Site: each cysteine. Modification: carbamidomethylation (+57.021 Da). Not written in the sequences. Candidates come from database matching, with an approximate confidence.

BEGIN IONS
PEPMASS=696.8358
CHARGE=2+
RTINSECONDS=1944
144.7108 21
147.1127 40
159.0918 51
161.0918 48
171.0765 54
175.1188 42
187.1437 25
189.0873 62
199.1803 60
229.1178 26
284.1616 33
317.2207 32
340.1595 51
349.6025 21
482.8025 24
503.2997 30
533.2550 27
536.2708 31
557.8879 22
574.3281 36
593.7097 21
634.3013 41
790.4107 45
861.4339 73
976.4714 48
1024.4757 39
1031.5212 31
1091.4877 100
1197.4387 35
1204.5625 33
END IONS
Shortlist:
  STLDDATDAWGIK	99%
Formula: C60H93N15O23; Monoisotopic mass: 1391.6569 Da; Precursor mass error: +0.1 ppm; Intensity explained: 59%; Bond coverage: 9 of 12; Observed mass: 1391.657 Da
Peaks accounted for: 147.1127: y1, 159.0918: immonium W, 161.0918: a2, 171.0765: b2-H2O, 189.0873: b2, 229.1178: internal-LD, 284.1616: b3-H2O, 317.2207: y3, 503.2997: y4, 574.3281: y5, 790.4107: y7, 861.4339: y8, 976.4714: y9, 1091.4877: y10, 1204.5625: y11

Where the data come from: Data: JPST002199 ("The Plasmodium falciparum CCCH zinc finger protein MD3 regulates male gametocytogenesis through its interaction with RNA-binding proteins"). Experimental condition: organism: Plasmodium falciparum. Digestion protease: trypsin. The peptide ions were fragmented by HCD.